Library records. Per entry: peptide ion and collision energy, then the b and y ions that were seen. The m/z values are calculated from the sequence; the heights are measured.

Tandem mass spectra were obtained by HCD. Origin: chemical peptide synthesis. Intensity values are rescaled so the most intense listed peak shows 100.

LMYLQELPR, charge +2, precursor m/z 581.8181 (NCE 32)
175.119	7	y1
245.132	40	b2
272.172	22	y2
321.682	2	y5²⁺
378.224	2	y6²⁺
385.256	16	y3
408.195	18	b3
459.756	2	y7²⁺
514.298	25	y4
521.279	1	b4
642.357	60	y5
755.441	52	y6
918.504	100	y7
1049.545	16	y8

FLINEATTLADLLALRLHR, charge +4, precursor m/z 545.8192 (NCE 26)
261.160	12	b2
374.244	2	b3
383.246	3	y6²⁺
393.244	2	y10³⁺
430.938	4	y11³⁺
439.788	6	y7²⁺
464.621	4	y12³⁺
488.287	2	b4
496.330	13	y8²⁺
498.303	3	y13³⁺
553.843	40	y9²⁺
589.362	100	y10²⁺
617.329	8	b5
640.706	2	y17³⁺
645.904	40	y11²⁺
688.366	5	b6
696.428	34	y12²⁺
746.952	25	y13²⁺
782.470	2	y14²⁺
789.414	2	b7
846.991	3	y15²⁺
890.462	4	b8
904.013	3	y16²⁺

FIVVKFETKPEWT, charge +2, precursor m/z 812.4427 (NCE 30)
120.066	2	y1
261.160	100	b2
306.145	21	y2
360.228	77	b3
435.187	1	y3
459.297	14	b4
532.240	37	y4
583.298	10	y9²⁺
587.392	3	b5
632.832	10	y10²⁺
659.874	2	b11²⁺
660.335	8	y5
682.366	9	y11²⁺
734.460	11	b6
738.909	8	y12²⁺
752.914	3	b12²⁺
761.383	10	y6
863.503	7	b7
890.425	11	y7
964.550	5	b8
1037.494	29	y8
1092.645	7	b9
1165.589	24	y9
1264.657	10	y10
1318.741	2	b11
1363.726	7	y11

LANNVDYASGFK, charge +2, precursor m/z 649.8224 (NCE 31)
147.113	17	y1
185.128	32	b2
294.181	9	y2
299.171	13	b3
351.203	14	y3
413.214	13	b4
438.235	22	y4
509.272	24	y5
512.283	8	b5
557.762	3	y10²⁺
627.310	2	b6
672.335	33	y6
787.362	100	y7
886.430	39	y8
1000.473	27	y9
1114.516	35	y10
1185.553	16	y11